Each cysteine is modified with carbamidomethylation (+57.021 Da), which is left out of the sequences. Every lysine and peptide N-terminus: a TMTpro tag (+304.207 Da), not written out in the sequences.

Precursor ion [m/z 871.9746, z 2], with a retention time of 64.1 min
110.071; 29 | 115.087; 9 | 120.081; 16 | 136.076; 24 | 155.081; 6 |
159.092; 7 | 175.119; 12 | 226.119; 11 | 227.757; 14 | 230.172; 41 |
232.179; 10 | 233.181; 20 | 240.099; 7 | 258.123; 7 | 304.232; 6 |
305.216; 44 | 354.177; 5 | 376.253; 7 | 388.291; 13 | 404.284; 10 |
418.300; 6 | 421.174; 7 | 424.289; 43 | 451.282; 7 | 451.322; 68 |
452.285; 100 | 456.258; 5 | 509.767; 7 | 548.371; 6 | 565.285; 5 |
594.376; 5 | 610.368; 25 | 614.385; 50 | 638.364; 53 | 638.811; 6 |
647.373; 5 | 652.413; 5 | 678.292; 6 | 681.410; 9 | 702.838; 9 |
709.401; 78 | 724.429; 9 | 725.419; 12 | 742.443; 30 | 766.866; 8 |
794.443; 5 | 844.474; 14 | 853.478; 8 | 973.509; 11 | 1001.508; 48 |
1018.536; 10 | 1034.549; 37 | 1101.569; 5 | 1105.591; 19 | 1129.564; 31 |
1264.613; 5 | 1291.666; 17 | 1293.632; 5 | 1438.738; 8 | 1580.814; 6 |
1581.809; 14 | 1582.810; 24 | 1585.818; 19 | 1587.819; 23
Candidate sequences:
1) FWAYEQYK (confidence 99%)
Formula: C73[13C]14H121N13[15N]4O20; Explained intensity: 65%; Bonds covered: 6 of 7; Protein match: Mitochondrial adenyl nucleotide antiporter SLC25A24 (SLC25A24, Q6NUK1); Residues: 269-276; Protein's organism: Homo sapiens; Residues the ladder does not order: Y4-E5
Peak annotations: 452.285 b1, 709.401 b3, 451.322 y1, 638.364 b2, 614.385 y2, 1001.508 b5, 305.216 tag ion, 424.289 a1, 1034.549 y5, 1129.564 b6, 742.443 y3, 610.368 a2, 136.076 Imm-Y, 1105.591 y6, 1291.666 y7, 120.081 Imm-F, 725.419 y3-NH3, 973.509 a5, 724.429 y3-H2O, 681.410 a3, 853.478 y4-H2O, 159.092 Imm-W, 258.123 internal-WA, 421.174 internal-YEQ, 1101.569 a6

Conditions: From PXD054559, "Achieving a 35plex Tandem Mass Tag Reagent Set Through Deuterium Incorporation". The specimen is from Homo sapiens. Sample conditions: material: cells. For digestion, trypsin was used. Fragmentation method: HCD.